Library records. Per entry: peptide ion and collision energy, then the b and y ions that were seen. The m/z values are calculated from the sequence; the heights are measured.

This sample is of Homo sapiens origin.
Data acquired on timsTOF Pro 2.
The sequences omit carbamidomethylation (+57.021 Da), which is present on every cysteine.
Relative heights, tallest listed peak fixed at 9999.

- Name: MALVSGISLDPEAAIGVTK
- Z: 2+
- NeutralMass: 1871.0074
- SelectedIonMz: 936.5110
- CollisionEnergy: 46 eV
[203.085, 5185] <b2+>
[316.169, 9999] <b3+>
[404.250, 7367] <y4+>
[502.269, 2346] <b5+>
[517.334, 5473] <y5+>
[559.291, 3044] <b6+>
[588.372, 4033] <y6+>
[672.375, 2346] <b7+>
[759.407, 4814] <b8+>
[885.504, 3867] <y9+>
[1000.531, 1399] <y10+>
[1113.615, 1482] <y11+>
[1200.647, 3415] <y12+>
[1313.731, 5390] <y13+>
[1370.753, 3252] <y14+>
[1457.785, 2058] <y15+>

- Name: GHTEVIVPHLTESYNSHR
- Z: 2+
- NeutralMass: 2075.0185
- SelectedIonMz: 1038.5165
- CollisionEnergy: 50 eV
[425.178, 8612] <b4+>
[524.246, 6230] <b5+>
[637.330, 5463] <b6+>
[676.316, 6000] <y5+>
[736.399, 9999] <b7+>
[763.348, 7616] <y6+>
[892.391, 5000] <y7+>
[993.438, 5078] <y8+>
[1083.595, 3845] <b10+>
[1243.581, 6152] <y10+>
[1340.634, 3769] <y11+>
[1439.703, 7768] <y12+>

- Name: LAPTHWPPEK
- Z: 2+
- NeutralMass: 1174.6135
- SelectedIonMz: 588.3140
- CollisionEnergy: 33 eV
[373.208, 2178] <y3+>
[470.261, 9999] <y4+>
[656.340, 3830] <y5+>
[706.367, 2580] <b6+>
[793.399, 4516] <y6+>
[894.447, 2379] <y7+>
[991.500, 3105] <y8+>

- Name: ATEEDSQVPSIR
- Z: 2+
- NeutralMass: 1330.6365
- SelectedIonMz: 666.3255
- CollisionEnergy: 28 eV
[431.177, 3755] <b4+>
[472.288, 5663] <y4+>
[571.356, 9999] <y5+>
[633.236, 2330] <b6+>
[699.415, 3269] <y6+>
[761.295, 4174] <b7+>
[786.447, 1877] <y7+>
[860.363, 1327] <b8+>
[901.474, 3042] <y8+>
[1030.516, 2038] <y9+>
[1157.532, 2136] <b11+>

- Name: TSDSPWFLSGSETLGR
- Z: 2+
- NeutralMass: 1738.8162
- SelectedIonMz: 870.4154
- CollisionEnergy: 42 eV
[304.114, 3034] <b3+>
[391.146, 2322] <b4+>
[446.272, 2678] <y4+>
[488.199, 2262] <b5+>
[575.315, 1012] <y5+>
[662.347, 2619] <y6+>
[674.278, 2202] <b6+>
[719.368, 6220] <y7+>
[806.400, 9999] <y8+>
[821.346, 2380] <b7+>
[919.484, 2885] <y9+>
[934.430, 1608] <b8+>
[1021.463, 1339] <b9+>
[1066.553, 2739] <y10+>
[1252.632, 1577] <y11+>
[1349.685, 923] <y12+>

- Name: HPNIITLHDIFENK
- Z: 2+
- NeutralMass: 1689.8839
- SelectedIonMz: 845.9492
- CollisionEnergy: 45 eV
[235.119, 5580] <b2+>
[537.267, 8954] <y4+>
[650.351, 5932] <y5+>
[676.378, 9999] <b6+>
[765.378, 4069] <y6+>
[902.437, 7792] <y7+>
[926.521, 7323] <b8+>
[1116.568, 8837] <y9+>
[1154.632, 9184] <b10+>
[1456.779, 5117] <y12+>

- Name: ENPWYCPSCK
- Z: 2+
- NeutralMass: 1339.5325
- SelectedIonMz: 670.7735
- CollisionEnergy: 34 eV
[307.143, 4516] <y2+>
[491.228, 3947] <y4+>
[527.225, 2807] <b4+>
[651.259, 3332] <y5+>
[814.322, 9999] <y6+>
[1000.402, 3903] <y7+>
[1097.454, 3596] <y8+>

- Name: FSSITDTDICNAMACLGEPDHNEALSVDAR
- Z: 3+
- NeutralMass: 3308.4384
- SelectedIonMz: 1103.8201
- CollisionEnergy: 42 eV
[235.108, 5087] <b2+>
[322.140, 4560] <b3+>
[435.224, 6899] <b4+>
[536.271, 4677] <b5+>
[662.318, 7192] <y12++>
[731.405, 8598] <y7+>
[755.350, 5263] <y14++>
[811.892, 8769] <y15++>
[891.907, 4152] <y16++>
[927.426, 5615] <y17++>
[974.490, 2807] <y9+>
[980.457, 7309] <b9+>
[992.946, 2573] <y18++>
[1028.465, 7074] <y19++>
[1085.486, 9999] <y20++>
[1111.549, 3156] <y10+>
[1165.502, 6547] <y21++>
[1222.044, 3332] <y22++>
[1323.629, 7953] <y12+>
[1330.081, 6782] <y24++>
[1387.594, 5087] <y25++>
[1438.118, 5029] <y26++>
[1509.693, 1813] <y14+>

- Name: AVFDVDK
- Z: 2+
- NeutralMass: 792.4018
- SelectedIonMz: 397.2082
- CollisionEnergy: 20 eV
[361.208, 6611] <y3+>
[476.235, 8442] <y4+>
[623.304, 9999] <y5+>
[647.304, 3911] <b6+>
[722.372, 3979] <y6+>